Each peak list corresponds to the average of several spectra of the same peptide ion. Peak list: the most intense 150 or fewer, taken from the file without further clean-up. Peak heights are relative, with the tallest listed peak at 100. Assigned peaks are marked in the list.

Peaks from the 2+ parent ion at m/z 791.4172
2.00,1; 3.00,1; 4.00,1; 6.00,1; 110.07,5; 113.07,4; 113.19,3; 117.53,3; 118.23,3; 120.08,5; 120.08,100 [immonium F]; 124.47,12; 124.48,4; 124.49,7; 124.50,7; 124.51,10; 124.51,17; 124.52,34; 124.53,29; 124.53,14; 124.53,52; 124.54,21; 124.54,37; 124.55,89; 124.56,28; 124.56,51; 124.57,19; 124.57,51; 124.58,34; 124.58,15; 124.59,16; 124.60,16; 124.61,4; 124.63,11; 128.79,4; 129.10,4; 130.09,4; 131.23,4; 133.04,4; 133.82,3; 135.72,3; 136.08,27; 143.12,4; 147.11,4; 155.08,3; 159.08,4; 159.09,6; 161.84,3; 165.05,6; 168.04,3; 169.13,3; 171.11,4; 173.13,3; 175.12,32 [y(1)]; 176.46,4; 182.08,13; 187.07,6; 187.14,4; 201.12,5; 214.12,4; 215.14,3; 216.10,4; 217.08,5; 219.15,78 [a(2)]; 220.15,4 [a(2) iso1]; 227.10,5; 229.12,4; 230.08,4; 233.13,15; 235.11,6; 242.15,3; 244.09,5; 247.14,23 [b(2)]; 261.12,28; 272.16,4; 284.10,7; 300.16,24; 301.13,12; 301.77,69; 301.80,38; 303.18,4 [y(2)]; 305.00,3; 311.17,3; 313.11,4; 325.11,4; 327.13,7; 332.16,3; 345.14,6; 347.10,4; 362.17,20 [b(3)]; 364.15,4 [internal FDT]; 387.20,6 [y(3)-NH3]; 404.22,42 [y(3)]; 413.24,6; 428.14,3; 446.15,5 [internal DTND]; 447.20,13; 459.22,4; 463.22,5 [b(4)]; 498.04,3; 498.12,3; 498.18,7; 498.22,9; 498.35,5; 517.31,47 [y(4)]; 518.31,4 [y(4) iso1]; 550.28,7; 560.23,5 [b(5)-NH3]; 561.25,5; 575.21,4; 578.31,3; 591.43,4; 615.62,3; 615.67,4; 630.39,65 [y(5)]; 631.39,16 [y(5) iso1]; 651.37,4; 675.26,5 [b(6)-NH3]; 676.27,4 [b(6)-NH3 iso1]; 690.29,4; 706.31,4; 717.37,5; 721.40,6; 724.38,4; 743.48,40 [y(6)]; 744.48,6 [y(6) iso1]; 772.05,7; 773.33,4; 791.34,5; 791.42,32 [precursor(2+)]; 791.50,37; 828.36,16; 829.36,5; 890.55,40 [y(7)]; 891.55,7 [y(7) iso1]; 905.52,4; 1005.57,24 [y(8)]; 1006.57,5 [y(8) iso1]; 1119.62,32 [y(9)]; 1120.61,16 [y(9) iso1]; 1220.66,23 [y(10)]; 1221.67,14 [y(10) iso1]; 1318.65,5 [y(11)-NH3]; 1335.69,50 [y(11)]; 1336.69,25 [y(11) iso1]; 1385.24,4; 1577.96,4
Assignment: VFDTNDFIIITQR
Estimated confidence: 0.99
Could also be: none
Chemical formula: C72H112N18O22 | Calculated monoisotopic mass: 1580.8199 Da | Bonds covered: 11 of 12 | Protein match: Protein SanA (sanA, P0AFY2)

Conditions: Origin (species): Escherichia coli. The peptide ions were fragmented by HCD.